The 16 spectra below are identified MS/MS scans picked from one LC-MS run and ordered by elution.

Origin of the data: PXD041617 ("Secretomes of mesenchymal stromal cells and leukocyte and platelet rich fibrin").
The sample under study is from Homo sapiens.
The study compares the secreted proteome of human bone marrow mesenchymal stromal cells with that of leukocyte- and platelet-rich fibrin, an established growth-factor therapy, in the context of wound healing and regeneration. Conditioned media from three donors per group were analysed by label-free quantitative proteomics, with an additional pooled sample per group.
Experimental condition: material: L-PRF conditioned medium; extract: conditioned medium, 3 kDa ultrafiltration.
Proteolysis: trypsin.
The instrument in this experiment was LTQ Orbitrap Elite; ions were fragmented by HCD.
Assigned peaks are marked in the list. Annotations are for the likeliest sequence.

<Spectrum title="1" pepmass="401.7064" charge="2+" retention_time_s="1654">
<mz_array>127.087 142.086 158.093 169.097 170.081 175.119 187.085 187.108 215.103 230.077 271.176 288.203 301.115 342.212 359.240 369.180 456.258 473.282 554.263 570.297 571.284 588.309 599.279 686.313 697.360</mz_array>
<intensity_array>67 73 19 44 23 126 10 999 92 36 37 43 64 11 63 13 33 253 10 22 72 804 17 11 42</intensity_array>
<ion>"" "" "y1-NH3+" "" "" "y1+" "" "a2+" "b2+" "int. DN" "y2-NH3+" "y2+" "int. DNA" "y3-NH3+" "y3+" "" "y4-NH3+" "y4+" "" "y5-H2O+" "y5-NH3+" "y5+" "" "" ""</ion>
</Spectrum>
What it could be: {"DVDNALR": "very strong"}
PTMs: none
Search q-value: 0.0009
Source protein: Talin-1 (TLN1, Q9Y490)

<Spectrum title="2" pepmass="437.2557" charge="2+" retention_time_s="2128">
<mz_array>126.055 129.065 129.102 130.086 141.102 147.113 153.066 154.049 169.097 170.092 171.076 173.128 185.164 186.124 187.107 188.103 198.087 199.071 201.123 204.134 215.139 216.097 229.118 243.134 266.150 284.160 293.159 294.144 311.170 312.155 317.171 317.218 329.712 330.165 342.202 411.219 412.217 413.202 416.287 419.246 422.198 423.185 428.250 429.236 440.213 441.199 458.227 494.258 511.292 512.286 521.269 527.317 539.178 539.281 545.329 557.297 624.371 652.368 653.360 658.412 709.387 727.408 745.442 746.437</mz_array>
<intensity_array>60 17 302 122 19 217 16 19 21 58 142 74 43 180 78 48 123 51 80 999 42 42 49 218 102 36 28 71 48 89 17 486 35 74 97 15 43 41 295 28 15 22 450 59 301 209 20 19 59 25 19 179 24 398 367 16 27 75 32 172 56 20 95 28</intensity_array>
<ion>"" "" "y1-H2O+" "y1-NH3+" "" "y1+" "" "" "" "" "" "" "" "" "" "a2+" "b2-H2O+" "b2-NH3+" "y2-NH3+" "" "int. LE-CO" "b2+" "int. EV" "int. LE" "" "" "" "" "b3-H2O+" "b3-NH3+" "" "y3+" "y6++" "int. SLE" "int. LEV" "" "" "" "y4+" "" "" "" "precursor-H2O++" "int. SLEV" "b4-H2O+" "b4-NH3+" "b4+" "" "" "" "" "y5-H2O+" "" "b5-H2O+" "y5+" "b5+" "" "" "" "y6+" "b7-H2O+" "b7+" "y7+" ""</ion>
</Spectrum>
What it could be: {"QSLEVVAK": "very strong"}
PTMs: none
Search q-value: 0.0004
Source protein: Exportin-6 (XPO6, Q96QU8)

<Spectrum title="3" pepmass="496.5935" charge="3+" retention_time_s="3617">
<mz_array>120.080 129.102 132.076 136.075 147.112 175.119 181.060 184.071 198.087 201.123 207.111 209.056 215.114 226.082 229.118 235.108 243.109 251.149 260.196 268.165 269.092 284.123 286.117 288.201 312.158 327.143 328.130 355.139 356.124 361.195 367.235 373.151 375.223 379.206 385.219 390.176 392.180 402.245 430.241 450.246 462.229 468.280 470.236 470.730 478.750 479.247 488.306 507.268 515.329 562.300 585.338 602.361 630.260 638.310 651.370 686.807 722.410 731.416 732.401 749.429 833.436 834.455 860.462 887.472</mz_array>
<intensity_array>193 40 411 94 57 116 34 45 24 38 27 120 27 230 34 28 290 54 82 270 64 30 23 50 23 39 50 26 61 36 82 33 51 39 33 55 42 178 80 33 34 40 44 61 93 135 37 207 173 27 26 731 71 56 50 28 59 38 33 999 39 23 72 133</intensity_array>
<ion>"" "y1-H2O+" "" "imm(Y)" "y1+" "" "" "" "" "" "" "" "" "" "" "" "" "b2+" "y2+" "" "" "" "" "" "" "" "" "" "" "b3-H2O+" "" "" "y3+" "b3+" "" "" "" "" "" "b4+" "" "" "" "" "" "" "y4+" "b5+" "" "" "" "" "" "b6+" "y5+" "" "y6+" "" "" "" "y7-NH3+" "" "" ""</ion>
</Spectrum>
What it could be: {"HLQAGMQAYIDIK": "strong"}
PTMs: none
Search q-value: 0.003
Source protein: Coagulation factor V (F5, P12259)
Probably mixed in: NQFSLNLR/2 at m/z 496.27, with y1+ at 175.119; b2+ at 243.109; y2+ at 288.201; b3+ at 390.176; y3+ at 402.245; y4+ at 515.329; y5+ at 602.361; y6+ at 749.429

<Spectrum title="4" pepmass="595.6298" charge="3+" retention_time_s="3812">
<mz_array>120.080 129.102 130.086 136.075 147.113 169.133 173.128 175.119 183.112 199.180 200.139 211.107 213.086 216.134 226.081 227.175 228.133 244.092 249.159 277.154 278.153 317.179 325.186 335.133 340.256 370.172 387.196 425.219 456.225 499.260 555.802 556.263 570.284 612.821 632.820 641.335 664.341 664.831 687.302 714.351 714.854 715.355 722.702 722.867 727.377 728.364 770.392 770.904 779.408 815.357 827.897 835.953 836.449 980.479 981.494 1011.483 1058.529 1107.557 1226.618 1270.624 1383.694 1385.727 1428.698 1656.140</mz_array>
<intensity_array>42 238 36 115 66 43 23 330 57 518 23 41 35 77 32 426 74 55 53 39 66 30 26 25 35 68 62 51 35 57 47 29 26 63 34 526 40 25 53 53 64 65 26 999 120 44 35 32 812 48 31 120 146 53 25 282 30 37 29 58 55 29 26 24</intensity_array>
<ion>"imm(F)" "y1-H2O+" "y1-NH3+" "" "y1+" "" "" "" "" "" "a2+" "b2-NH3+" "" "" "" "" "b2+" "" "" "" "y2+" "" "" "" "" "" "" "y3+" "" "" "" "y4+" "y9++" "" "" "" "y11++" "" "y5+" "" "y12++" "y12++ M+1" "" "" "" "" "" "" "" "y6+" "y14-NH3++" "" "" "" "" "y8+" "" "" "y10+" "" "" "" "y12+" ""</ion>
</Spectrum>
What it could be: {"INETTSKPVQMMFMK": "strong"}
PTMs: none
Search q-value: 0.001
Source protein: Serpin B10 (SERPINB10, P48595)

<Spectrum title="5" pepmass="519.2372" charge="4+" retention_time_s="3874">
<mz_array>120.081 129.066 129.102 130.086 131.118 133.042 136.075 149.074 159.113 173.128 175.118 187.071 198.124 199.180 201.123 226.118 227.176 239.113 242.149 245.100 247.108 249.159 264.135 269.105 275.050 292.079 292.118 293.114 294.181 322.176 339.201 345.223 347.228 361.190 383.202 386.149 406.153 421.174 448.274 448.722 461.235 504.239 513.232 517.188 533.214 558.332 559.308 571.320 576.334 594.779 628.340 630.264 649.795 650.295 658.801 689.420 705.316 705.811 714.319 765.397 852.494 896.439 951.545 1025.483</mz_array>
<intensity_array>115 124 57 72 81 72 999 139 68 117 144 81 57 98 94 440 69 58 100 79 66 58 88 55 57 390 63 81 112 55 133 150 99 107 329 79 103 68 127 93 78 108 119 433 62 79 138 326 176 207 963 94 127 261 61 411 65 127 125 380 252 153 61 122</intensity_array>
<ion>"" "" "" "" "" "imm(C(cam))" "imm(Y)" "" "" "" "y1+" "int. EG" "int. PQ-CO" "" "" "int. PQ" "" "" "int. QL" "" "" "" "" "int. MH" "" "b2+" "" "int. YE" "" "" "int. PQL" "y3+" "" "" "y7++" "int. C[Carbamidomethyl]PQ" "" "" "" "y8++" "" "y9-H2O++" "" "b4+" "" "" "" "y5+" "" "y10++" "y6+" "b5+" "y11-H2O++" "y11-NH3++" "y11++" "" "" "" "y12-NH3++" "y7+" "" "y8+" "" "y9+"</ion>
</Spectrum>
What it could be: {"MC[Carbamidomethyl]PQLQQYEMHGPEGLR": "very strong"}
PTMs: carbamidomethylation on C2
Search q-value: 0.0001
Source protein: Alpha-2-macroglobulin (A2M, P01023)
Probably mixed in: VTGEGC[Carbamidomethyl]VYLQTSLK/3 at m/z 518.93, with b2+ at 201.123; y3+ at 347.228; y4+ at 448.274; y5+ at 576.334; y6+ at 689.420; y8+ at 951.545

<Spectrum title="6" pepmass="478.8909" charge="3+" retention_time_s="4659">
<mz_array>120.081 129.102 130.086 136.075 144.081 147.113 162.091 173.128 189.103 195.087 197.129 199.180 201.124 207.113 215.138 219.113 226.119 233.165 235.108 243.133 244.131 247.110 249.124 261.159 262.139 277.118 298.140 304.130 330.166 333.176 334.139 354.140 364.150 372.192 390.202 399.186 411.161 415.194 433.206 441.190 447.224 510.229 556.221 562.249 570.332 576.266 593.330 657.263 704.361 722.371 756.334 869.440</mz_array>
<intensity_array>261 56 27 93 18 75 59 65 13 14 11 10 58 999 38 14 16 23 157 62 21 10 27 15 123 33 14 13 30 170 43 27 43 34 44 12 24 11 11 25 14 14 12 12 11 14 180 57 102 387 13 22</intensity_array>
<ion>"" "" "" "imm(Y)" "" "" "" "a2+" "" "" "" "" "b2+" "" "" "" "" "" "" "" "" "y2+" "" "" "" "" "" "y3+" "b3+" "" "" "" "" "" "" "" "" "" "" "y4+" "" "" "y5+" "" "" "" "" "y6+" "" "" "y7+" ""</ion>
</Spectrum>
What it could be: {"SLEVSYVTDHGPM": "strong"}
PTMs: none
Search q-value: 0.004

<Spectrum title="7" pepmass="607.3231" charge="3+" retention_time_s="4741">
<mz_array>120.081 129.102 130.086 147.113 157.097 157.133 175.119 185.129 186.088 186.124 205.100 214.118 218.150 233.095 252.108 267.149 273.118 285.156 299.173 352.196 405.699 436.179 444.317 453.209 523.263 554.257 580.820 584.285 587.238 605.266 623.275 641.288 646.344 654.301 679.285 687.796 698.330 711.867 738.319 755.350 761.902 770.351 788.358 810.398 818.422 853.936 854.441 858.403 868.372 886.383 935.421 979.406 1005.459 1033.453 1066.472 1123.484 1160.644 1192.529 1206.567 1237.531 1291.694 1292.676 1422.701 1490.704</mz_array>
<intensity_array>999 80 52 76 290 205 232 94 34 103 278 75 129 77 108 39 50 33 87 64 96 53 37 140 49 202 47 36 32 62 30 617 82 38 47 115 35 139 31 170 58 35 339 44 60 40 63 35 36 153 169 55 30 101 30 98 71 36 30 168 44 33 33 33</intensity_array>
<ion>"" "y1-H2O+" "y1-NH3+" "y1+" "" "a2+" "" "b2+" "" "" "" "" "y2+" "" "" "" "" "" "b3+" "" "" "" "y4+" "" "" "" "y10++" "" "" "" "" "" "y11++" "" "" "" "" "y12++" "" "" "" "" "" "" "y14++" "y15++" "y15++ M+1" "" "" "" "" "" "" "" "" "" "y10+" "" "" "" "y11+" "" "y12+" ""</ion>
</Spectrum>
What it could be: {"LANVMMGPYRQDLLAK": "very strong"}
PTMs: none
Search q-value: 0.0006
Source protein: Vinculin (VCL, P18206)

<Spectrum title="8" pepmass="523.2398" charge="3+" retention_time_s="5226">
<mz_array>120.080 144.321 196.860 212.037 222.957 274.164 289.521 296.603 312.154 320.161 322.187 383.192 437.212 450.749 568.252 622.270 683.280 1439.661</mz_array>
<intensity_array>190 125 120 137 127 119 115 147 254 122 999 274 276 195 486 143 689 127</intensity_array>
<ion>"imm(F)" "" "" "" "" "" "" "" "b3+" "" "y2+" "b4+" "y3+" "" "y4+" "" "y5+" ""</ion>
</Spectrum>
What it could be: {"DPVASTSNLDMDFR": "strong"}
PTMs: none
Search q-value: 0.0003
Source protein: Phospholipid transfer protein (PLTP, P55058)

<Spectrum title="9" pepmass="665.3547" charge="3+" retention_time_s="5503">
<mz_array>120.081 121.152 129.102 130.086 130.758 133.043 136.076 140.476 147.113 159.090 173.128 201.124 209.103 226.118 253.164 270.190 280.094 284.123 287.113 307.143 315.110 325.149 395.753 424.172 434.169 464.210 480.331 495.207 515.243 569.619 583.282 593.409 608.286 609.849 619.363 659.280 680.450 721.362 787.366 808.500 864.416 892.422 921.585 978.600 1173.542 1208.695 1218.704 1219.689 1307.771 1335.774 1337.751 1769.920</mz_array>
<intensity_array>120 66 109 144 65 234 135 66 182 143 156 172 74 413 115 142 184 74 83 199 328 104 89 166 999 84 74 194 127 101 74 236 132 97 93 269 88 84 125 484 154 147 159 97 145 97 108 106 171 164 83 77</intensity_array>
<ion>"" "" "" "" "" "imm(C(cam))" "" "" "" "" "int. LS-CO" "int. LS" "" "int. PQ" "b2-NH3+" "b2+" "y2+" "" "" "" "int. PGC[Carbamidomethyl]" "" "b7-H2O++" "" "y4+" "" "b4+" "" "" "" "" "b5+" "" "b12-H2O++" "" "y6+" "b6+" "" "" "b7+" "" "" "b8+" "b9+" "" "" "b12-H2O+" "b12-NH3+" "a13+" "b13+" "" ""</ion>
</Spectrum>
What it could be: {"LRPLLSQLGGNSVPQPGC[Carbamidomethyl]T": "very strong"}
PTMs: carbamidomethylation on C18
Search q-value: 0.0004
Source protein: Rho guanine nucleotide exchange factor 1 (ARHGEF1, Q92888)

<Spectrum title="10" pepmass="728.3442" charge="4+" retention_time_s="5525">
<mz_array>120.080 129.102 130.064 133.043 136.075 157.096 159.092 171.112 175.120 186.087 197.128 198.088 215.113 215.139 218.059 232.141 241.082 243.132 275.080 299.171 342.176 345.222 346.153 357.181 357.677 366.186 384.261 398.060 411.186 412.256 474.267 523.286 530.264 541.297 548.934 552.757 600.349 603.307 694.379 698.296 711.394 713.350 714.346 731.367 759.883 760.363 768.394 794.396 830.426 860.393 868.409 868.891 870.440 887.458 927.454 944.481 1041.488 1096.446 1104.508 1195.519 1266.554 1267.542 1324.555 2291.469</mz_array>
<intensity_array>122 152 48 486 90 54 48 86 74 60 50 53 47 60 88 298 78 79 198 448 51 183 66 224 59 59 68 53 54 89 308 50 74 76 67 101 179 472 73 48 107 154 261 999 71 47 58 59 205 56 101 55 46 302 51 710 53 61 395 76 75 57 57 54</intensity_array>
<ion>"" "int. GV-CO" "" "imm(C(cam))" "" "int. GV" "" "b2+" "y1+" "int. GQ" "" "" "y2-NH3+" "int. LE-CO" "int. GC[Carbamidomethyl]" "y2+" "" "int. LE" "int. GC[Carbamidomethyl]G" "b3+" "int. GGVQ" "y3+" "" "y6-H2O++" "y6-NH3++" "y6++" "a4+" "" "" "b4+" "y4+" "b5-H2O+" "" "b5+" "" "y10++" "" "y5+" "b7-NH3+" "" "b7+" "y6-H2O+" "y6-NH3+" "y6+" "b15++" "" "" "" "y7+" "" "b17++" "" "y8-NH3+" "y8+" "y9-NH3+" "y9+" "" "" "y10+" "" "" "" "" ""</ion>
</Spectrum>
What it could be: {"LGQLEGLLQAHGDEGC[Carbamidomethyl]GAC[Carbamidomethyl]GGVQEELGR": "very strong"}
PTMs: carbamidomethylation on C16 and carbamidomethylation on C19
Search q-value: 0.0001
Source protein: EMILIN-1 (EMILIN1, Q9Y6C2)

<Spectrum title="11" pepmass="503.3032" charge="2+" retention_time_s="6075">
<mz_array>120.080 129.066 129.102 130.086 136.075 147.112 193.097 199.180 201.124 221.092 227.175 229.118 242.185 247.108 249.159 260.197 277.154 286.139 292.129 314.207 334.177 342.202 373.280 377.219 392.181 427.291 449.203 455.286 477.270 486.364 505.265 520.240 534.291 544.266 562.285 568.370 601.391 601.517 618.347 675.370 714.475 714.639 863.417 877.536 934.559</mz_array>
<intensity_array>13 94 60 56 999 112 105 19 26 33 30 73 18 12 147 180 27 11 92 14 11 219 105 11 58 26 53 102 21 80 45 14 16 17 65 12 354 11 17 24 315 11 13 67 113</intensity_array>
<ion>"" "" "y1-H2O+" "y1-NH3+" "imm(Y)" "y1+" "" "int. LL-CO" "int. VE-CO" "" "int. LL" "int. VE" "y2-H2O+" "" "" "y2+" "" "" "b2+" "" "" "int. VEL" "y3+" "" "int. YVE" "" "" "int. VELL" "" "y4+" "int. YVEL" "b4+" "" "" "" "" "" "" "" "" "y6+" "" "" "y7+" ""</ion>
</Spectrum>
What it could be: {"QYVELLIK": "very strong"}
PTMs: none
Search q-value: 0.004
Source protein: E3 ubiquitin-protein ligase RNF144A (RNF144A, P50876)

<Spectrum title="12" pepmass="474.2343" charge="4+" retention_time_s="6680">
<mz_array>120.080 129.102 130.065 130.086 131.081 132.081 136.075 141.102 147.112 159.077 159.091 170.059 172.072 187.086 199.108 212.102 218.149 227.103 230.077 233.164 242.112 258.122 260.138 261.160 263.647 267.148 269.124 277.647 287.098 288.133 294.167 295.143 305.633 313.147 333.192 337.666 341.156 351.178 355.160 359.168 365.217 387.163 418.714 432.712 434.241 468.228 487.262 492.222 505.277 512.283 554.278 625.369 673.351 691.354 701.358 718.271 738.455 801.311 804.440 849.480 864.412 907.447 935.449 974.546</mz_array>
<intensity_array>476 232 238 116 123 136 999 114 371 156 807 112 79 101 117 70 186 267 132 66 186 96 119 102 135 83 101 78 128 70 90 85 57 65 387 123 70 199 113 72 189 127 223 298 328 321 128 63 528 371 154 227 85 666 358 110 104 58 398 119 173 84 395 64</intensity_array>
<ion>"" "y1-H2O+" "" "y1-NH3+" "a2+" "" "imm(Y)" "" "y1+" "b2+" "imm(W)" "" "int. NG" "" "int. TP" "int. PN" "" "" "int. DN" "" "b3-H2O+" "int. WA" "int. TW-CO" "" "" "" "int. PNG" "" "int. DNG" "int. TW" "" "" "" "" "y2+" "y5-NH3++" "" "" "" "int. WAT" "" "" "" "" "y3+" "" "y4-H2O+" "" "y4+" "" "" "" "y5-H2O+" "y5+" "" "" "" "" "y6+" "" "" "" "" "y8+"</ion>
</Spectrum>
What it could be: {"ASTPNGYDNGIIWATWK": "very strong"}
PTMs: none
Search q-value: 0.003
Source protein: Fibrinogen gamma chain (FGG, P02679)

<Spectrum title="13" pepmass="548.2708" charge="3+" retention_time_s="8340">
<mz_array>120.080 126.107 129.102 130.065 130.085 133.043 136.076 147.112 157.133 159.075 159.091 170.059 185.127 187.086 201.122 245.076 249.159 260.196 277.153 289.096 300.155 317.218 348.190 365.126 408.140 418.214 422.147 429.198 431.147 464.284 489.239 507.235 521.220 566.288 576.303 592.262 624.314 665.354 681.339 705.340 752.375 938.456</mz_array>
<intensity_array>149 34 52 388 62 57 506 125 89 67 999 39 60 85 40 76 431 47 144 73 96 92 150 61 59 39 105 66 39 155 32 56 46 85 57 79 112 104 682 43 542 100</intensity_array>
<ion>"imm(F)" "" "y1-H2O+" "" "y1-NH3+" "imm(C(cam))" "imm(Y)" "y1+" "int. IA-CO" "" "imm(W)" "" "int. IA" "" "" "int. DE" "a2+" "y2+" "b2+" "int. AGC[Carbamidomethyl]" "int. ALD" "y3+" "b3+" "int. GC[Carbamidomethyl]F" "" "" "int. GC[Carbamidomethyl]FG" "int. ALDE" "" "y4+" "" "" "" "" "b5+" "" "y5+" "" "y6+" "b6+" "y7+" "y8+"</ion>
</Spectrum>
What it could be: {"YIALDEWAGC[Carbamidomethyl]FGIK": "very strong"}
PTMs: carbamidomethylation on C10
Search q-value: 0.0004
Source protein: SPARC (SPARC, P09486)

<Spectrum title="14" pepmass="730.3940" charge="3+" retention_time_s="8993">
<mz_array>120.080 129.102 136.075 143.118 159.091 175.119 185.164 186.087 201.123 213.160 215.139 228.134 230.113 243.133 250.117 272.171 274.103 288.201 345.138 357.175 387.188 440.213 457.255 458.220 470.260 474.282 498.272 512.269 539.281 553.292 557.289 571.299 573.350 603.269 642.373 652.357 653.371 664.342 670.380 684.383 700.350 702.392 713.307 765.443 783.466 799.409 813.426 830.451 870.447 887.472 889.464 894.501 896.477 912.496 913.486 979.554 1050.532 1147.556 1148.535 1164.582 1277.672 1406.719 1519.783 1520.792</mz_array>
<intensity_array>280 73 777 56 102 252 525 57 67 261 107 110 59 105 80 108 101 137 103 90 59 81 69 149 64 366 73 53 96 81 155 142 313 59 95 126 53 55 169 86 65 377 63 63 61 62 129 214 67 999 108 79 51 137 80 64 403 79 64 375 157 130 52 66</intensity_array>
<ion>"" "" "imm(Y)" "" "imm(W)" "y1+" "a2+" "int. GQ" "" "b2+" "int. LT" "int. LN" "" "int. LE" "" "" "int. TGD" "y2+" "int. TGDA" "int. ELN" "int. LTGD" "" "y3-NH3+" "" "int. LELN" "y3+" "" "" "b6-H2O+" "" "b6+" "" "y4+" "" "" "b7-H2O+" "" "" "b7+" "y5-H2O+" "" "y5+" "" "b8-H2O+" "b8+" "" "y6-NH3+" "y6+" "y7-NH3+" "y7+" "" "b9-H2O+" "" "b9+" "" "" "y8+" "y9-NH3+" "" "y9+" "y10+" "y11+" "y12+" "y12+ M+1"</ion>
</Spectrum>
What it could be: {"VLTGDALLELNYGQEVWLR": "very strong"}
PTMs: none
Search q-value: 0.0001
Source protein: Multimerin-1 (MMRN1, Q13201)

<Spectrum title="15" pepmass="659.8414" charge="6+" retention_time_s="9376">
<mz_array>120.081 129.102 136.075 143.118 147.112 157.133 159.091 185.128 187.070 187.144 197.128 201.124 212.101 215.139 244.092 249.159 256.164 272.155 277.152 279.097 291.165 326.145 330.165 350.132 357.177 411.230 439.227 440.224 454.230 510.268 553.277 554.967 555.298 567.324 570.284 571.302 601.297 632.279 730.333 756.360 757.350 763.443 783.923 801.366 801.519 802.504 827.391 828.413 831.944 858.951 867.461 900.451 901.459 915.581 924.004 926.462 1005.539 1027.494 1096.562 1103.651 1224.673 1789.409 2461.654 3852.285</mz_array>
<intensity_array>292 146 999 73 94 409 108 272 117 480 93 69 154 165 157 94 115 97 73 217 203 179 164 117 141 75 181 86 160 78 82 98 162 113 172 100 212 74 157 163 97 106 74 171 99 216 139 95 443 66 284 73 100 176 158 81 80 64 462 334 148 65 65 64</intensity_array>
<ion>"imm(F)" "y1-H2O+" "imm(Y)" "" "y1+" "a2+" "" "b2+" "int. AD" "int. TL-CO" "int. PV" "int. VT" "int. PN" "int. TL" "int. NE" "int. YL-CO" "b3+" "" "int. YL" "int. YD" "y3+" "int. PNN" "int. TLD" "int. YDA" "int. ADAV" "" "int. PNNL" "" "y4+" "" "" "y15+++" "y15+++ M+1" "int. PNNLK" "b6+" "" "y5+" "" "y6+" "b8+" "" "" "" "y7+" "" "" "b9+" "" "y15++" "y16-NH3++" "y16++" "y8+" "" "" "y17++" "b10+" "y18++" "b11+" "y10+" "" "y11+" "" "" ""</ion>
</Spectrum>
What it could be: {"AIAANEADAVTLDAGLVYDAYLAPNNLKPVVAEFYGSK": "very strong"}
PTMs: none
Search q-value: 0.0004
Source protein: Serotransferrin (TF, P02787)

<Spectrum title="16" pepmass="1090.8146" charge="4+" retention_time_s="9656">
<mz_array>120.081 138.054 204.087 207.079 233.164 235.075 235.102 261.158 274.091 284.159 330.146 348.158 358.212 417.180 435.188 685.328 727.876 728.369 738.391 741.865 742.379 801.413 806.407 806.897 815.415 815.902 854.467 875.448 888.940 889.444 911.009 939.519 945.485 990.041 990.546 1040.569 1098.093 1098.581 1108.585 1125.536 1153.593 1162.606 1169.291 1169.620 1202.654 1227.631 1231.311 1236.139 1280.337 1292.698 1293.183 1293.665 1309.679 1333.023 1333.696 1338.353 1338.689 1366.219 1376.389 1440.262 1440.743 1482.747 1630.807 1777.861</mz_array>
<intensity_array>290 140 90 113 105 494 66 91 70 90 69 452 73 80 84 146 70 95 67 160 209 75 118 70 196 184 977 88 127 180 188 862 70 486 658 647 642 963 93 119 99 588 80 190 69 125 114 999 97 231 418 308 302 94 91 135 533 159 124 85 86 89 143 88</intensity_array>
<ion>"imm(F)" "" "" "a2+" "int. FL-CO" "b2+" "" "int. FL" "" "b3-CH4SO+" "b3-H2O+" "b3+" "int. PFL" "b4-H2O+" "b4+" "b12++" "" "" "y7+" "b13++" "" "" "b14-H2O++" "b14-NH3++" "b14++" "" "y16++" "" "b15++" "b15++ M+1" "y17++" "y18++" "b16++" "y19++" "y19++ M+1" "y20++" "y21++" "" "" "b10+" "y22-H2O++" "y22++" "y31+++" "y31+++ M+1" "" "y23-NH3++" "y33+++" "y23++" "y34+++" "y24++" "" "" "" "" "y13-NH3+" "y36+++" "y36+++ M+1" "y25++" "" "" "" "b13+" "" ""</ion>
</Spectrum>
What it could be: {"M[Oxidation]SLSSFSVNRPFLFFIFEDTTGLPLFVGSVRNPNPSAPR": "very strong"}
PTMs: oxidation on M1
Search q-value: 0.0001
Source protein: Alpha-2-antiplasmin (SERPINF2, P08697)